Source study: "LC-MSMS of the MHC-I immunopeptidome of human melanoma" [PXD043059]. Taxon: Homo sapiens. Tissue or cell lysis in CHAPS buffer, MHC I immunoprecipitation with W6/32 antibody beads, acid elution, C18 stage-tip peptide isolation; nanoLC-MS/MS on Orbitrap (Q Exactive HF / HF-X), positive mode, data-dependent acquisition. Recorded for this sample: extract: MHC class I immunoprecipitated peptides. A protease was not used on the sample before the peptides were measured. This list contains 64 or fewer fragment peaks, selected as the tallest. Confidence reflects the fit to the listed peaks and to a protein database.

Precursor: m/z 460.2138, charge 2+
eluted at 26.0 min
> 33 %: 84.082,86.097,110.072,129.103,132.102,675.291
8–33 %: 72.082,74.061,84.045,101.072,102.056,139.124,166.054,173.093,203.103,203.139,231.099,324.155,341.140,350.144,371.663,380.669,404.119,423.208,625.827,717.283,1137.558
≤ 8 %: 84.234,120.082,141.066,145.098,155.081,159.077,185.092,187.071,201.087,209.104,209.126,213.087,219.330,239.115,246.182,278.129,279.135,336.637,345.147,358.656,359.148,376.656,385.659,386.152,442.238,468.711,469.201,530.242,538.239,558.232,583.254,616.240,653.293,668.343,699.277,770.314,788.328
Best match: TETHM[Oxidation]TAI - 99%
Mods: oxidation on M5
Mass error: +1.5 ppm
Backbone bonds with an ion: 5 of 7
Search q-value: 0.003
Source protein: ATP-citrate synthase (ACLY, P53396)
Protein positions: 407-414
Organism: Homo sapiens
Precursor neutral mass: 918.413 Da
Fragment ions: L/I immonium (86.097) | H immonium (110.072) | y1 (132.102) | a2 (203.103) | a1 (74.061) | b6-H2O(2+) (350.144) | b2 (231.099) | TA internal (173.093) | E-H2O immonium (84.045) | y2 (203.139) | b6 (717.283) | E immonium (102.056) | b6-H2O (699.277) | TH internal (239.115) | b5 (616.240) | b4 (469.201) | THM[Oxidation] internal (386.152) | b6(2+) (359.148) | b6-CH4SO (653.293) | b7 (788.328) | TA-H2O internal (155.081) | b7-H2O (770.314) | b2-H2O (213.087) | TA-CO internal (145.098) | b7-H2O(2+) (385.659)